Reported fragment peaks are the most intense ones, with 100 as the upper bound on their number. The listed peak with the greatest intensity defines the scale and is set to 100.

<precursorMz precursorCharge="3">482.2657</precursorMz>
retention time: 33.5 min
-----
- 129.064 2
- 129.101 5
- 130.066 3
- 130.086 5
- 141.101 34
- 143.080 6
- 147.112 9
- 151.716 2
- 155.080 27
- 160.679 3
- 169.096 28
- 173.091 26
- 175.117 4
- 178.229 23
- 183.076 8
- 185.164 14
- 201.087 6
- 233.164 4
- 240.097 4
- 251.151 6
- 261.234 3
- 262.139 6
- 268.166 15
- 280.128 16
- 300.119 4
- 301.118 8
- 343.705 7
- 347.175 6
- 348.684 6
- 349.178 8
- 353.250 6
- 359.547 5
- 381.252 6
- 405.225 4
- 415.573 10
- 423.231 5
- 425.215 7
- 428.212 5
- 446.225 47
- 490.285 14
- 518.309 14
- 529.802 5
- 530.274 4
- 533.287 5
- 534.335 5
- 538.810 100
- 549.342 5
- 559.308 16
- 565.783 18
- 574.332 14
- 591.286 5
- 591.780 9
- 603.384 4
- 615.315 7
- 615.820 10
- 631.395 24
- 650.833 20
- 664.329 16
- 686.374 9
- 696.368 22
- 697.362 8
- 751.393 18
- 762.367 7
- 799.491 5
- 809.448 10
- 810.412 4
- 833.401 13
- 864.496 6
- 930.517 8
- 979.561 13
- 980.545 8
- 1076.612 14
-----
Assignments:
  147.112 y1 +K
  262.139 y2 +D
  349.178 y3 +S
  446.225 y4 +P
  559.308 y5 +L
  696.368 y6 +H
  348.684 y6^2+
  809.448 y7 +L
  405.225 y7^2+
  979.561 y9 +GL
  490.285 y9^2+
  1076.612 y10 +P
  538.810 y10^2+
  574.332 y11^2+ +A
  415.573 y12^3+ +P
  201.087 b2 +EA
  129.101 y1-H2O
  130.086 y1-NH3
  428.212 y4-H2O
  529.802 y10-H2O^2+
  183.076 b2-H2O
  280.128 b3-H2O
  173.091 a2
  141.101 internal AP-CO
  155.080 internal PG
  169.096 internal AP
  251.151 internal LH
  268.166 internal PGL
  300.119 internal PSD
  381.252 internal PGLL
  518.309 internal PGLLH
  549.342 internal PAPGLL
  631.395 internal PGLLHL
Top candidate: EAPAPGLLHLPSDK
Confidence in the match: almost certain, 99%
Chemical formula: C65H105N17O20
Error: +2.1 ppm
Intensity explained: 64%
Bonds covered: 11 of 13
Stretches of unproven order: E1-A2, G6-L7

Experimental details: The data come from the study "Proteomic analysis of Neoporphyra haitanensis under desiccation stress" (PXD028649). The sample derives from Pyropia haitanensis. Digestion: trypsin. The measurements used Orbitrap Fusion Lumos as the mass spectrometer and HCD for fragmentation.